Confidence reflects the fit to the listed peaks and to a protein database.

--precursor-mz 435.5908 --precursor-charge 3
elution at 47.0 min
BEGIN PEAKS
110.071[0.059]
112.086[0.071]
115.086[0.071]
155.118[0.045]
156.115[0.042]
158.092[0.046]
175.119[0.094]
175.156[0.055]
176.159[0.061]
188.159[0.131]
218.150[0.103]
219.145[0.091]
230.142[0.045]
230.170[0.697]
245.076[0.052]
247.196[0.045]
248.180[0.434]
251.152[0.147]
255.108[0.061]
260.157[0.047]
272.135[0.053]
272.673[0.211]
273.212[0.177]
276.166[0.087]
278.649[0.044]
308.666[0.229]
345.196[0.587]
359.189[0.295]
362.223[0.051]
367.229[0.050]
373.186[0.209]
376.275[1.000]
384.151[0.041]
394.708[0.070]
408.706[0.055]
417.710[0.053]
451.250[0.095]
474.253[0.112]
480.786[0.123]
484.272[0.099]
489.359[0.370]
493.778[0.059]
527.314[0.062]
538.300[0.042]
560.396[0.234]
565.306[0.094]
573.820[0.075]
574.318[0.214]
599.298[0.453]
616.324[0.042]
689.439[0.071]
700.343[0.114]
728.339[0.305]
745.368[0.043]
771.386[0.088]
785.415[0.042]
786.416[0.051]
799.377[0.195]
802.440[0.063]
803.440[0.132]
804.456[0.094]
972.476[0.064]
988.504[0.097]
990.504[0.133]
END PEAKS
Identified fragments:
- 112.086: R-NH3 immonium
- 230.170: cleaved tag
- 245.076: DE internal
- 251.152: b2(2+)
- 272.135: RD internal
- 308.666: b3(2+)
- 345.196: b1
- 373.186: b4(2+)
- 376.275: y1
- 408.706: b5(2+)
- 480.786: y6(2+)
- 484.272: b2-NH3
- 489.359: y2
- 560.396: y3
- 599.298: b3-NH3
- 616.324: b3
- 689.439: y4
- 728.339: b4-NH3
- 745.368: b4
- 799.377: b5-NH3
Matches:
#1 [+229.1629]-N[+0.9840]RDEAIK[+229.1629] 0.99
Modifications: a TMT 6/10/11-plex tag on the N-terminus, deamidation on N1 and a TMT 6/10/11-plex tag on K7 | Formula: C50[13C]8H99N13[15N]2O18 | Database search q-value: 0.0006 | Neutral mass: 1303.751 Da

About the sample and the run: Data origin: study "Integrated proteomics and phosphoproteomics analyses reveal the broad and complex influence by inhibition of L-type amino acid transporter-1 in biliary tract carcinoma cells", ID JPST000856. The specimen is from Homo sapiens. Sample details: strain: KKU-213; material: biliary tract cancer cells; extract: whole proteome. enzyme=trypsin. For these measurements the instrument was Q Exactive.